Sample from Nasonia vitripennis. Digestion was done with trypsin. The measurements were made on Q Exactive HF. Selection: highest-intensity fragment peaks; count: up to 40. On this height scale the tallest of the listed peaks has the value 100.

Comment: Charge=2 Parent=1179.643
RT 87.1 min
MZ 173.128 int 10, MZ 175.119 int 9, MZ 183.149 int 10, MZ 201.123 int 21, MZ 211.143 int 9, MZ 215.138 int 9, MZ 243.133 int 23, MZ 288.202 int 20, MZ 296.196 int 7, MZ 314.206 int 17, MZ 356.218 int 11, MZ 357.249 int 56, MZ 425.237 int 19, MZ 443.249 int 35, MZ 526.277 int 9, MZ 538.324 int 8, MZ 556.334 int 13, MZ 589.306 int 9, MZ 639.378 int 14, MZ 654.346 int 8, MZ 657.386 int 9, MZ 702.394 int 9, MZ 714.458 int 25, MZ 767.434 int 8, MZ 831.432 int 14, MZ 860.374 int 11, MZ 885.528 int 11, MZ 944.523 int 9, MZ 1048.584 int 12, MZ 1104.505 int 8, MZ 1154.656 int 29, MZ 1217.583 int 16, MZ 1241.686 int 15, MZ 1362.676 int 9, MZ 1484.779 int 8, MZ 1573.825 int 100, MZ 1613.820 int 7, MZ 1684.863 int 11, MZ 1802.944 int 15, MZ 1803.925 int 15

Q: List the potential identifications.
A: SILELTQPADEIYGNPFIPIK, 0.90

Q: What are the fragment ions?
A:
ion	m/z
y3	357.249
y6	714.458
y8	885.528
y9	1048.584
y14	1573.825
y16	1802.944
b2	201.123
b3	314.206
b4	443.249
b5	556.334
b6	657.386
y15-NH3	1684.863
b3-H2O	296.196
b4-H2O	425.237
b5-H2O	538.324
b6-H2O	639.378
b7-H2O	767.434
a2	173.128
internal IP-CO	183.149
internal IP	211.143
internal LT	215.138
internal LE	243.133
internal ILE	356.218